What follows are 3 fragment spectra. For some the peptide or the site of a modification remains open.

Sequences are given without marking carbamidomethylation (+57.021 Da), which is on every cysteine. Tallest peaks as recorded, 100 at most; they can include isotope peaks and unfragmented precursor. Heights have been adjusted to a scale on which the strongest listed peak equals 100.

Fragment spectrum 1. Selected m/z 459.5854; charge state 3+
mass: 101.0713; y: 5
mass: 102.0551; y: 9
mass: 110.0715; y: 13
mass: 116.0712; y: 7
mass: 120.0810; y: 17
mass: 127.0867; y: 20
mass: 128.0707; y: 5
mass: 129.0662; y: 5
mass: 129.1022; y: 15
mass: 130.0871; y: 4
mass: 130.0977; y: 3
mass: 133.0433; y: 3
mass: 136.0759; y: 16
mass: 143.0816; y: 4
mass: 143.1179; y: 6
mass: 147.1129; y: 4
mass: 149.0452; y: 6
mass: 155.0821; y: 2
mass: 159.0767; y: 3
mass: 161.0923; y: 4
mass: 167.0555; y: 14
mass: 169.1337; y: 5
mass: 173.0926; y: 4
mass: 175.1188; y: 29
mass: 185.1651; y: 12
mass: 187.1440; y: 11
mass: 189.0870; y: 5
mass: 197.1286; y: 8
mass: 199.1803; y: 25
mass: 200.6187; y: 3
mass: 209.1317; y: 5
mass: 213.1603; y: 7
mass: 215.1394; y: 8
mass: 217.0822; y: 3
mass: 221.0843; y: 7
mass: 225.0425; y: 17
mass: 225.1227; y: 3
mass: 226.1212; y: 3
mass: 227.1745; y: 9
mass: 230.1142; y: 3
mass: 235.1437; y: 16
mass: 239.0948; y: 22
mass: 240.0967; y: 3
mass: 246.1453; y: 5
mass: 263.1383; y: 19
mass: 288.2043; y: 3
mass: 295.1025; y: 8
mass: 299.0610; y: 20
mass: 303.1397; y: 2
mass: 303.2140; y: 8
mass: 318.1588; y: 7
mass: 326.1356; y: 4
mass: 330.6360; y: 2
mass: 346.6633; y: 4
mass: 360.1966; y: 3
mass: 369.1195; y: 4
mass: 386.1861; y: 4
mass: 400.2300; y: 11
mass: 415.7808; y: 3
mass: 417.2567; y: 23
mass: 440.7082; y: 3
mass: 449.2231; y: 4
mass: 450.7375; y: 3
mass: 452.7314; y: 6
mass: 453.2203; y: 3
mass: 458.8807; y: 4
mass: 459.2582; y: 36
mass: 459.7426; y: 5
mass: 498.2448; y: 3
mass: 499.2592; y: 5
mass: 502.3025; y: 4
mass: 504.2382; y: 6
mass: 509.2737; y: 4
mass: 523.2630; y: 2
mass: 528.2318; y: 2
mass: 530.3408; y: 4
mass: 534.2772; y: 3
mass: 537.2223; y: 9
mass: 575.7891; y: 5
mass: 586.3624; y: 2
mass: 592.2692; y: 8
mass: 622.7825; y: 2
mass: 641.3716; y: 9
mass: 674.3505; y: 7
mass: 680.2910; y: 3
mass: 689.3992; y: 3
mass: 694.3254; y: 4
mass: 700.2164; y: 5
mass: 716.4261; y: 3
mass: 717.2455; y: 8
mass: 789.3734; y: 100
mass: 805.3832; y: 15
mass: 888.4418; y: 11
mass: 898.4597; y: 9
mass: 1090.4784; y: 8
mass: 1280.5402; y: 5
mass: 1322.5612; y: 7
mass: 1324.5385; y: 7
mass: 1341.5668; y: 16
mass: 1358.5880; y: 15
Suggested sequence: IIVYVPGHGHER
ID confidence: 0.99
Mods: none
Backbone bonds with an ion: 6 of 11
Protein match: Peptide chain release factor 3 (prfC, Q9HXB0)
Protein positions: 188-199
Fragment matches: 789.37: y7 | 459.26: VYVP internal | 175.12: y1 | 199.18: a2 | 136.08: imm. Y | 110.07: imm. H | 888.44: y8 | 102.06: imm. E | 227.17: b2 | 575.79: y10^2+ | 386.19: y7-H2O^2+ | 346.66: y6^2+ | 498.24: y4

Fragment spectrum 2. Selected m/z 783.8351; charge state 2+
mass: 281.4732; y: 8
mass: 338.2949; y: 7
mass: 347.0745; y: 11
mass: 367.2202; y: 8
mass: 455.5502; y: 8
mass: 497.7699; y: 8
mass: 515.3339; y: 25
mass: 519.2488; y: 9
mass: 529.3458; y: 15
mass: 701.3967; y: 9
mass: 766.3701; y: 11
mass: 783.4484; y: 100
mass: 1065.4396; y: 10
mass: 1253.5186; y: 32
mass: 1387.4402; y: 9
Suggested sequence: NAQSTDSSEQADSAR
ID confidence: 0.60
Fragment matches: 1253.52: y12 | 1065.44: y10 | 519.25: y5

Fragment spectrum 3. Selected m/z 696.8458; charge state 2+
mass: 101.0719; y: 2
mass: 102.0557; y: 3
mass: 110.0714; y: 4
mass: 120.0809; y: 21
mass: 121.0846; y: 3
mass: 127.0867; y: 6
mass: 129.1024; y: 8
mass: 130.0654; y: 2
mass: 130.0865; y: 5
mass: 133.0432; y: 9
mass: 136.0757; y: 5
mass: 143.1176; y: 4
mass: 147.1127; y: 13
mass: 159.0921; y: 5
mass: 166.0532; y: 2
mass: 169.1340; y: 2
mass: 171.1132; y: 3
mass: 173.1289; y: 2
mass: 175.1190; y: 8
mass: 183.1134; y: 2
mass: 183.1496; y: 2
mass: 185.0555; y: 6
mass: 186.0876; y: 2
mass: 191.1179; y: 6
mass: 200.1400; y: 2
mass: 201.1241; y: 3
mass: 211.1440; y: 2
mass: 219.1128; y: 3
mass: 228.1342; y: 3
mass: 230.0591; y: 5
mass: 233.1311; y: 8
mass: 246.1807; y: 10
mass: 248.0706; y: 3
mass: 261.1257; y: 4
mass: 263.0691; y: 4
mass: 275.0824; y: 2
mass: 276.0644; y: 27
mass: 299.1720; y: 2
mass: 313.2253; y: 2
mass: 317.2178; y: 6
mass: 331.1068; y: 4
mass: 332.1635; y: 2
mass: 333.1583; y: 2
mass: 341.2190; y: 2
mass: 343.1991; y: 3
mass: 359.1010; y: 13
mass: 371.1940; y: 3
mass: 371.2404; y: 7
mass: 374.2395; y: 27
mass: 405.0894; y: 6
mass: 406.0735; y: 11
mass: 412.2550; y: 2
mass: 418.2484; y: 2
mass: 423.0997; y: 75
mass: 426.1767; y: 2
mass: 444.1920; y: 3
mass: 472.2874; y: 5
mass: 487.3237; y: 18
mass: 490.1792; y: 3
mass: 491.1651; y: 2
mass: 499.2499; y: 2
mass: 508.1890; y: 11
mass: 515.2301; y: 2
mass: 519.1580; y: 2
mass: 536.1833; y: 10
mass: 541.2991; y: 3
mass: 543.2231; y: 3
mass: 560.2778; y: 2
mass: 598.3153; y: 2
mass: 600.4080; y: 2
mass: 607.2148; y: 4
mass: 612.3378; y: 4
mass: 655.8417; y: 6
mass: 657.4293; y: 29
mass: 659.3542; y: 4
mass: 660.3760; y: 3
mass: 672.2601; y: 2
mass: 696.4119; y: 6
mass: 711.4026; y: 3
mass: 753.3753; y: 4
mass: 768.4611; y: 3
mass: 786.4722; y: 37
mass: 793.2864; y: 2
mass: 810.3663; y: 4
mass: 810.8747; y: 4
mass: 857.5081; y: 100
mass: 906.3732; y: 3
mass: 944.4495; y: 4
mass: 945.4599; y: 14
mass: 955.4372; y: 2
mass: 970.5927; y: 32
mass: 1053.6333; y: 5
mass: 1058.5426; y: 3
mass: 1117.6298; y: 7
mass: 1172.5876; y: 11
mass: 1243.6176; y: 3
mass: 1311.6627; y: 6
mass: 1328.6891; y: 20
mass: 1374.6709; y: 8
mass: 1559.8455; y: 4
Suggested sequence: CDM(ox)IAEGIIGAVK
ID confidence: 0.99
Mods: oxidation on M3
Backbone bonds with an ion: 11 of 12
Protein match: Succinate--CoA ligase [ADP-forming] subunit beta (sucC, P53593)
Protein positions: 325-337
Fragment matches: 857.51: y9 | 423.10: b3 | 786.47: y8 | 970.59: y10 | 657.43: y7 | 374.24: y4 | 276.06: b2 | 487.32: y5 | 359.10: b3-CH4SO | 147.11: y1 | 508.19: a4 | 536.18: b4 | 246.18: y2 | 133.04: a1 | 129.10: y1-H2O | 233.13: M(ox)I-CO internal | 1117.63: y11 | 317.22: y3 | 405.09: b3-H2O | 1053.63: y11-CH4SO | 130.09: y1-NH3 | 607.21: b5 | 263.07: DM(ox) internal | 261.13: M(ox)I internal | 143.12: GI-CO internal | 543.22: b5-CH4SO | 371.19: IAEG internal | 768.46: y8-H2O | 906.37: b8 | 228.13: GAV internal | 248.07: a2 | 102.06: imm. E | 171.11: GI internal | 341.22: GIIG internal | 793.29: b7 | 600.41: y6 | 332.16: M(ox)IA internal

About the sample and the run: Material from Pseudomonas aeruginosa BWHPSA046 was analysed. Target proteins of the cyclophostin/cyclipostin analog inhibitor probe CyC32yne were captured from a total lysate of Pseudomonas aeruginosa PAO1 by click-chemistry activity-based protein profiling. Probe-treated lysate was compared with a DMSO control lysate by label-free proteomics. The peptides result from digestion with trypsin. The spectra were recorded on Q Exactive Plus. Charge deconvolution was applied to those fragments whose charge was readable.